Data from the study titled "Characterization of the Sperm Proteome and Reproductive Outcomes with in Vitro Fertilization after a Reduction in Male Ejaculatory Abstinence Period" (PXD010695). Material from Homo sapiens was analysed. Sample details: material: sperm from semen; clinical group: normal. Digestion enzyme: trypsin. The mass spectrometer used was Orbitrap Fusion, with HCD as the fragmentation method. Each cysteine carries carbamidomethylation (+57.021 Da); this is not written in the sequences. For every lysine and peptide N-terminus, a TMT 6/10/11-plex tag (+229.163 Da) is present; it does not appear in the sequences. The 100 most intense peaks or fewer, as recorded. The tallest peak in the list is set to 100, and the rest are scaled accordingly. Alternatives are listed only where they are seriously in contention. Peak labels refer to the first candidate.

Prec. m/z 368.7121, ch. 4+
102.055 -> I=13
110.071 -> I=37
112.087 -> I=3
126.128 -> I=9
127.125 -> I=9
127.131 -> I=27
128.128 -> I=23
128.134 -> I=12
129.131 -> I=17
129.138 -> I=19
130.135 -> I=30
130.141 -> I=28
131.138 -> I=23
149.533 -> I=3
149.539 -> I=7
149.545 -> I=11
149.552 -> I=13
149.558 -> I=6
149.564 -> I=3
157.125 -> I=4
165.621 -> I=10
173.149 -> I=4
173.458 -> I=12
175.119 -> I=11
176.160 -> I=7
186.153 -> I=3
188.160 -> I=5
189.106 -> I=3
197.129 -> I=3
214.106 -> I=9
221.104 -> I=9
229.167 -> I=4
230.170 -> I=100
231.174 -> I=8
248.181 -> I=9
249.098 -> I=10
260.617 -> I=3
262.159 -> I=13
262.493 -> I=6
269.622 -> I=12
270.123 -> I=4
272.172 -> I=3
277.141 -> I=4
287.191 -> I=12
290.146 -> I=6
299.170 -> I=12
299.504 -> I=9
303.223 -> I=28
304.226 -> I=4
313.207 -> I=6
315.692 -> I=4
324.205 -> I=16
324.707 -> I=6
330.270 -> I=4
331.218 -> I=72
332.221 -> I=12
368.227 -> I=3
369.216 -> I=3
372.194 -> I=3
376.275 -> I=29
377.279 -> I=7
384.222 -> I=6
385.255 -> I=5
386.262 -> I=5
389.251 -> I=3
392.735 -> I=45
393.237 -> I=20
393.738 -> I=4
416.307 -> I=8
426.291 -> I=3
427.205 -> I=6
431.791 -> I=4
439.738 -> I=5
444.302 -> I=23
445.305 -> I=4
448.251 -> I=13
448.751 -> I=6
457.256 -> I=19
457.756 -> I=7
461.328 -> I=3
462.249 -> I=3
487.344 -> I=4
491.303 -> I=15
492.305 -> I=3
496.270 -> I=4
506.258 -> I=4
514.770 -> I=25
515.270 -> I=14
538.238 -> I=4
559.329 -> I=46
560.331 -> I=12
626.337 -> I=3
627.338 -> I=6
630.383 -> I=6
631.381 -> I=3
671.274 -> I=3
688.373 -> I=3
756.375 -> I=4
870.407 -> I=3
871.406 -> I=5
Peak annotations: 102.055: imm E, 110.071: imm H, 112.087: imm R-17, 126.128: tag reporter, 127.125: tag reporter, 127.131: tag reporter, 128.128: tag reporter, 128.134: tag reporter, 129.131: tag reporter, 129.138: tag reporter, 130.135: tag reporter, 130.141: tag reporter, 131.138: tag reporter, 230.170: whole tag, 231.174: whole tag M+1, 262.159: y4(3+), 262.493: y4(3+) M+1, 303.223: a1, 304.226: a1 M+1, 315.692: y3-17(2+), 324.205: y3(2+), 324.707: y3(2+) M+1, 331.218: b1, 332.221: b1 M+1, 376.275: y1, 377.279: y1 M+1, 384.222: y4-17(2+), 392.735: y4(2+), 393.237: y4(2+) M+1, 393.738: y4(2+) M+2, 416.307: a2, 426.291: b2-18, 444.302: b2, 445.305: b2 M+1, 448.251: y5-18(2+), 448.751: y5-18(2+) M+1, 457.256: y5(2+), 457.756: y5(2+) M+1, 491.303: y2, 492.305: y2 M+1, 506.258: y6-17(2+), 514.770: y6(2+), 515.270: y6(2+) M+1, 538.238: internal DEHR, 559.329: b3, 560.331: b3 M+1, 630.383: y3-17, 631.381: y3-17 M+1, 688.373: b4
ID: TLDEHRDK
Estimated probability: 99%
PTMs: only the fixed ones | Elemental formula: C57[13C]8H108N16[15N]2O20 | Precursor mass error: -0.2 ppm | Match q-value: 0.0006 | From protein: O-phosphoseryl-tRNA(Sec) selenium transferase (SEPSECS, Q9HD40) | Location: 379-386 | Protein's organism: Homo sapiens | Neutral mass: 1470.819 Da | Residues whose order the peaks leave open: none